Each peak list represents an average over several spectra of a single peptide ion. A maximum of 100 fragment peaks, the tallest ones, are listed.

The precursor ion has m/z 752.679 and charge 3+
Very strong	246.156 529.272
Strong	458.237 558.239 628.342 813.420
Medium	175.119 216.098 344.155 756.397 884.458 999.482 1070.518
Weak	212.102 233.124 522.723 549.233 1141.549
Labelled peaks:
ion	m/z
y2	246.156
y5	529.272
y8	813.420
y6	628.342
y4	458.237
b4	344.155
y10	999.482
y9	884.458
y11	1070.518
b3	216.098
y1	175.119
y7	756.397
y12	1141.549
Suggested sequence: SGAQTNN(+0.98)GQANAAADAGQVAPDAR
Confidence in the match: moderate, 75%
Alternatives: SGAQTN(+0.98)NGQANAAADAGQVAPDAR, very weak, 15%; SGAQTNNGQAN(+0.98)AAADAGQVAPDAR, very weak, 5%
Protein match: Uncharacterized protein YbgS (ybgS, P0AAV6)
Taxon: Escherichia coli

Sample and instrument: Biological source: Escherichia coli. How were the ions fragmented? By HCD.